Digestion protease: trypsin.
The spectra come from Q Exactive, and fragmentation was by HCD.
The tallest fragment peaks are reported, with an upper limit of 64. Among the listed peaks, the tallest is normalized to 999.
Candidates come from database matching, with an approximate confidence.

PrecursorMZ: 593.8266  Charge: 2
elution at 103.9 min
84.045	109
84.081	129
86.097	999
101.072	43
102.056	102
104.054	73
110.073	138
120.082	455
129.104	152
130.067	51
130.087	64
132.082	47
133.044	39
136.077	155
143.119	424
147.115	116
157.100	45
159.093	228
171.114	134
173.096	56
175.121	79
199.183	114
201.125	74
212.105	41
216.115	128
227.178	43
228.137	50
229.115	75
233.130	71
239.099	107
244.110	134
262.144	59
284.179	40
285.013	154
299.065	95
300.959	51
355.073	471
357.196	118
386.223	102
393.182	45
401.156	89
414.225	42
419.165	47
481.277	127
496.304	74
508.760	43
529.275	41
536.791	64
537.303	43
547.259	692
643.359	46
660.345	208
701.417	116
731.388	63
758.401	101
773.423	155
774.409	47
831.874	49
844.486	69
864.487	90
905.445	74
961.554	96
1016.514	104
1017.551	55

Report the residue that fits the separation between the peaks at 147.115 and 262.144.
The interval measures 115.029 and matches aspartate (D), residue mass 115.027.

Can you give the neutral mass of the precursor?
It comes to 1185.639 Da, via (m/z − 1.00728) × 2.

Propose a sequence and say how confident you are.
GIGWLIPGMDK
Confidence: very high, 99%

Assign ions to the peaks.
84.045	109 [?]
84.081	129 [imm(K-NH3)]
86.097	999 [imm(L/I)]
101.072	43 [?]
102.056	102 [?]
104.054	73 [imm(M)]
110.073	138 [?]
120.082	455 [?]
129.104	152 [y1-H2O+]
130.067	51 [?]
130.087	64 [y1-NH3+]
132.082	47 [?]
133.044	39 [?]
136.077	155 [?]
143.119	424 [a2+]
147.115	116 [y1+]
157.100	45 [?]
159.093	228 [imm(W)]
171.114	134 [b2+]
173.096	56 [?]
175.121	79 [?]
199.183	114 [int(LI-CO)]
201.125	74 [?]
212.105	41 [?]
216.115	128 [int(GW-CO)]
227.178	43 [int(LI)]
228.137	50 [b3+]
229.115	75 [?]
233.130	71 [?]
239.099	107 [?]
244.110	134 [int(GW)]
262.144	59 [y2+]
284.179	40 [?]
285.013	154 [?]
299.065	95 [?]
300.959	51 [?]
355.073	471 [?]
357.196	118 [int(IGW)]
386.223	102 [a4+]
393.182	45 [y3+]
401.156	89 [?]
414.225	42 [b4+]
419.165	47 [?]
481.277	127 [?]
496.304	74 [?]
508.760	43 [y9++]
529.275	41 [?]
536.791	64 [?]
537.303	43 [?]
547.259	692 [y5+]
643.359	46 [?]
660.345	208 [y6+]
701.417	116 [?]
731.388	63 [?]
758.401	101 [?]
773.423	155 [y7+]
774.409	47 [?]
831.874	49 [?]
844.486	69 [?]
864.487	90 [?]
905.445	74 [?]
961.554	96 [?]
1016.514	104 [y9+]
1017.551	55 [?]

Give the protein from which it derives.
Peptidyl-prolyl cis-trans isomerase FKBP9 (FKBP9, O95302), residues 198 to 208.

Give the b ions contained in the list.
b2, b3 and b4.

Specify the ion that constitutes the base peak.
The identity of the m/z 86.097 peak is imm(L/I): the immonium ion of leucine or isoleucine.